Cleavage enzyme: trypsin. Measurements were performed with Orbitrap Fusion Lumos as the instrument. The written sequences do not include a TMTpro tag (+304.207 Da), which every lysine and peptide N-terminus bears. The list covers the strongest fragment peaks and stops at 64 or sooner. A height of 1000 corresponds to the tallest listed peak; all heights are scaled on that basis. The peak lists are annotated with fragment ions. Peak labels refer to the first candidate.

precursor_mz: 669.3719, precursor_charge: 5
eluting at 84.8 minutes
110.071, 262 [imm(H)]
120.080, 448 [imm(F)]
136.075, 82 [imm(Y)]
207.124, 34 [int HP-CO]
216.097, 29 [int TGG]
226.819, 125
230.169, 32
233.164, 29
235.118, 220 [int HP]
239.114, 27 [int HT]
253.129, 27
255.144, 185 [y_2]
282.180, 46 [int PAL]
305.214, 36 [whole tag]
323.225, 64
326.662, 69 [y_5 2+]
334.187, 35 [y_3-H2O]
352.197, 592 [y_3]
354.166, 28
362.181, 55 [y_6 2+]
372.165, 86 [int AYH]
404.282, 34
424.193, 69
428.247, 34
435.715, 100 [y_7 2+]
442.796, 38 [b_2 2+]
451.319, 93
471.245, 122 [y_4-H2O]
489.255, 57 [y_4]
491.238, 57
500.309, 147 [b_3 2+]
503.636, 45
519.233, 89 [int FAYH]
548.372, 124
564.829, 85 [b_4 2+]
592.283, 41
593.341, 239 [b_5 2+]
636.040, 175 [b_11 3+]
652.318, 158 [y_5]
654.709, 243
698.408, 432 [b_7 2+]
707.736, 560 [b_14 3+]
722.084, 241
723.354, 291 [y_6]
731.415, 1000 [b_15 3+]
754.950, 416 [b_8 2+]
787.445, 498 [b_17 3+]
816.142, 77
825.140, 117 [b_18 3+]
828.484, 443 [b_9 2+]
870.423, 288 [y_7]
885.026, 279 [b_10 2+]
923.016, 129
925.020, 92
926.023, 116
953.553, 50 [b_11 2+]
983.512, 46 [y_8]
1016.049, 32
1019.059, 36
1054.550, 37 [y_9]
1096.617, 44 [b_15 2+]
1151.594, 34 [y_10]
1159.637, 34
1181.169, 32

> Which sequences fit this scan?
FKDEGPILFIHTGGAPALFAYHPHV
Estimated confidence: 0.99
Close rivals: nothing close